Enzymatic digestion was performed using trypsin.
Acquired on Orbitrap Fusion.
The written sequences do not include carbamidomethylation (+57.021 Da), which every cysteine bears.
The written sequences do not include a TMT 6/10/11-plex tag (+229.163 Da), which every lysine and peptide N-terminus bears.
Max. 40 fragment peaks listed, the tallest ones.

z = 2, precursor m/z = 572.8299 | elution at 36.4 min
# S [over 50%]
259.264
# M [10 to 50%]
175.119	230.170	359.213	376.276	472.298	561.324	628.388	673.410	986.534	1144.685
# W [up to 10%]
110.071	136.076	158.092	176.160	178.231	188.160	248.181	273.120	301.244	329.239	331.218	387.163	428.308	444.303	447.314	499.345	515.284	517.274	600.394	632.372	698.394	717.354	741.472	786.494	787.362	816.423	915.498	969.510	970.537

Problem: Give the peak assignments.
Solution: 175.119 -> y_1, 517.274 -> y_4, 717.354 -> y_6, 816.423 -> y_7, 329.239 -> b_1, 428.308 -> b_2, 499.345 -> b_3, 628.388 -> b_4, 741.472 -> b_5, 970.537 -> b_7, 158.092 -> y_1-NH3, 273.120 -> y_2-NH3, 387.163 -> y_3-NH3, 301.244 -> a_1, 600.394 -> a_4, 230.170 -> whole tag

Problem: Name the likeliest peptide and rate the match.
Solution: {"VVAEINDR": "99%"}

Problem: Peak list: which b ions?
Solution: b1, b2, b3, b4, b5 and b7.

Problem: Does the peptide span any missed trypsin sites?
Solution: None.

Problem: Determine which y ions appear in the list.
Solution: y1, y4, y6 and y7.

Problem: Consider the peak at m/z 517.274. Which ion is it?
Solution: m/z 517.274 corresponds to y_4, i.e. the last 4 residues (INDR), charge 1+.